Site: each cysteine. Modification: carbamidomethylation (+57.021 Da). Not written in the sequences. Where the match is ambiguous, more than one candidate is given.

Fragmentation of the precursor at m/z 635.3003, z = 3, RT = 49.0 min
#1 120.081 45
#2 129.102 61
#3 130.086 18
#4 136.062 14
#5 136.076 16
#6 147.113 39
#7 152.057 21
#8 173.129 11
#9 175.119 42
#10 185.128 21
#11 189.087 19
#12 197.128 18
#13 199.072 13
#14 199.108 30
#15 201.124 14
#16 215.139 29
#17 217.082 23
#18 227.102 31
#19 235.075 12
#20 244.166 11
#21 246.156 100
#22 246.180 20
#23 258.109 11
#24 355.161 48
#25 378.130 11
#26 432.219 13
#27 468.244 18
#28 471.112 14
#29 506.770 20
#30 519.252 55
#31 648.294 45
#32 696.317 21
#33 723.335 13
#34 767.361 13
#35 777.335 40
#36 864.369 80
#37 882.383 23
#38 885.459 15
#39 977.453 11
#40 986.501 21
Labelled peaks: y2 246.156; y8 864.369; y5 519.252; b3 355.161; y6 648.294; y1 175.119; y7 777.335; b2 227.102; a2 199.108; internal SE 217.082; internal SE-CO 189.087; b4 468.244; internal SL 201.124; internal SE-H2O 199.072; y4 432.219; internal SL-CO 173.129; internal EQ 258.109; y9 977.453
Suggested sequence: PEQIKEDSLSEESADAR, probability 0.99
Modifications: none
Formula: C77H126N22O34
Calculated monoisotopic mass: 1902.8807 Da
Mass error: -0.8 ppm
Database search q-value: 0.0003
Protein match: Serine/threonine-protein kinase RIO2 (RIOK2, Q9BVS4)
Protein's organism: Homo sapiens
Measured neutral mass: 1902.879 Da
Cleavage: one end was not made by the enzyme
Residues whose order the peaks leave open: P1-E2, K5-S8, A14-D15

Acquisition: The analysed material came from Homo sapiens. The sample: strain: MOLM-14; material: cells; genotype: NRAS G12C; extract: multiplexed kinase inhibitor bead enrichment. Digestion enzyme: trypsin. Instrument and fragmentation method: Q Exactive HF, HCD.